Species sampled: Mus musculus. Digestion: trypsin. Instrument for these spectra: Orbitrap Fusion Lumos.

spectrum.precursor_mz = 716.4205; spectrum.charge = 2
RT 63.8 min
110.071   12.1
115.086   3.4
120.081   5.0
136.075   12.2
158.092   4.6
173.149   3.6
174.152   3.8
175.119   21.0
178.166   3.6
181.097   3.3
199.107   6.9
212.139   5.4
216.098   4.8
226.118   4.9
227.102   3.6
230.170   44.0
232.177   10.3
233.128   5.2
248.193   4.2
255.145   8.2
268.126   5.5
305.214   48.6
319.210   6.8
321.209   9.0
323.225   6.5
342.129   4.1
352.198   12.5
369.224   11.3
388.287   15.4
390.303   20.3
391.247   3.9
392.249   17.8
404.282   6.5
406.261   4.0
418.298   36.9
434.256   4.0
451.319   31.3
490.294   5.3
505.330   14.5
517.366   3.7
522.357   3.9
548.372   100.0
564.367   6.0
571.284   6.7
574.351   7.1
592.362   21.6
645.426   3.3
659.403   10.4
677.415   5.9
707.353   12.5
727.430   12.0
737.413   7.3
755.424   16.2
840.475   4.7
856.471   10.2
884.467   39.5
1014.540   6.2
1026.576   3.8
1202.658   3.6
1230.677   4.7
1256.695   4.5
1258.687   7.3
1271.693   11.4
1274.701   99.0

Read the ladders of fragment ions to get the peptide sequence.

The 2+ precursor ion, m/z 716.4205, has neutral mass 1430.826 Da.

We read the y series from the C-terminus, starting from water plus a proton (19.018):
y1 451.319: +432.301 = K(+304.21)
y2 548.372: +97.053 = P
y3 677.415: +129.043 = E
y4 840.475: +163.060 = Y
y6 1014.540: +174.065 = tentatively S + S
Delta mass, final y ion to intact peptide (MH+): 417.29 = L/I with the terminal +304.21

b ladder, read from the N-terminal end, beginning with a proton (1.007):
b1 418.298: +417.291 = L/I with the terminal +304.21
b2 505.330: +87.032 = S
b3 592.362: +87.032 = S
b4 755.424: +163.062 = Y
b5 884.467: +129.043 = E
Taking water and the last b ion from MH+ leaves 529.36 = possibly K(+304.21) + P

The assignment is [TMTpro]-LSSYEPK[TMTpro], and calculation gives its mass as 1430.827 Da. The steps do not tell L from I, so the letters chosen there are not shown by the ladders.

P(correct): 0.99
Peak assignments: 136.075 imm(Y), 199.107 int(EP-CO), 227.102 int(EP), 305.214 tag ion, 390.303 a1, 418.298 b1, 451.319 y1, 505.330 b2, 548.372 y2, 564.367 a3, 574.351 b3-H2O, 592.362 b3, 659.403 y3-H2O, 677.415 y3, 727.430 a4, 737.413 b4-H2O, 755.424 b4, 840.475 y4, 856.471 a5, 884.467 b5, 1014.540 y6